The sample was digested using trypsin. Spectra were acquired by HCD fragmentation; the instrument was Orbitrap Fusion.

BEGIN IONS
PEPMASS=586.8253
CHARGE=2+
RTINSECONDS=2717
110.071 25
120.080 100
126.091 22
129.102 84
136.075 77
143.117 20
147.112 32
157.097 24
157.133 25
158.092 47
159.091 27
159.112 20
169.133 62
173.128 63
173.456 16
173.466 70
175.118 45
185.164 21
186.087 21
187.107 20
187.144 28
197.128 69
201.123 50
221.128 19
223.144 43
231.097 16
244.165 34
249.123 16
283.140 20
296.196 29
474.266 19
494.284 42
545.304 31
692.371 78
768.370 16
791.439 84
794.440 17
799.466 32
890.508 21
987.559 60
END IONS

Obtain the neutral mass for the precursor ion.
1171.636 Da, which is the difference m/z − 1.00728 multiplied by 2.

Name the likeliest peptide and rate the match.
NAPVVFALEGR (confidence 0.99)

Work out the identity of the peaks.
175.118,y1
474.266,y4
545.304,y5
692.371,y6
791.439,y7
890.508,y8
987.559,y9
494.284,y9++
186.087,b2
283.140,b3
158.092,a2
296.196,internal PVV
120.080,Imm-F

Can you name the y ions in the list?
y1, y4, y5, y6, y7, y8 and y9.

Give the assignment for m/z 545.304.
The peak at m/z 545.304 is assigned to y5, which represents the last 5 residues (ALEGR), charge 1+.

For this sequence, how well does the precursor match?
Expected m/z 586.8248; deviation +0.9 ppm.

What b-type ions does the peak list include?
b2 and b3.